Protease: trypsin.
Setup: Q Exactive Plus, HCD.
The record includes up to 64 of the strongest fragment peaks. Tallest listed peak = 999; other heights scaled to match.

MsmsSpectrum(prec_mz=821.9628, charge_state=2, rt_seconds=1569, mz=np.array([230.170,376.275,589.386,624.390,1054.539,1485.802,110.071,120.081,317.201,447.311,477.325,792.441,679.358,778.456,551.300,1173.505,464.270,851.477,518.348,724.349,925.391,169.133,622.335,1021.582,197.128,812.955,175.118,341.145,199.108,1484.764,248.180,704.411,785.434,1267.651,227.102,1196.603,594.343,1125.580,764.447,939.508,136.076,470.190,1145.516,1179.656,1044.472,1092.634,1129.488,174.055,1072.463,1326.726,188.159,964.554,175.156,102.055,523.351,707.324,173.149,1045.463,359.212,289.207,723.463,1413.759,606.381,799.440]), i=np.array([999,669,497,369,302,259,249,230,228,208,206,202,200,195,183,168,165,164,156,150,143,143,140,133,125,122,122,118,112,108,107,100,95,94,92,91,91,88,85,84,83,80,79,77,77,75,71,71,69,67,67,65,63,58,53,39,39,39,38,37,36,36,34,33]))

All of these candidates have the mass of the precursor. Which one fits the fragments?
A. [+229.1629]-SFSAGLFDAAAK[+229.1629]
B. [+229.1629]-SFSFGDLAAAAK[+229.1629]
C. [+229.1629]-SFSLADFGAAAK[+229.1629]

A

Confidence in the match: 99%
Fragment assignments:
ion	m/z
tag ion	230.170
y1	376.275
y4	589.386
b8	1054.539
F immonium	120.081
b1	317.201
y2	447.311
b6	792.441
b5	679.358
b3	551.300
b2	464.270
y6	851.477
y3	518.348
b4	622.335
y8	1021.582
prec-18^2+	812.955
y5	704.411
b11	1267.651
b10	1196.603
a4	594.343
b9	1125.580
a6	764.447
b7	939.508
y10	1179.656
y9	1092.634
y11	1326.726
y7	964.554
a1	289.207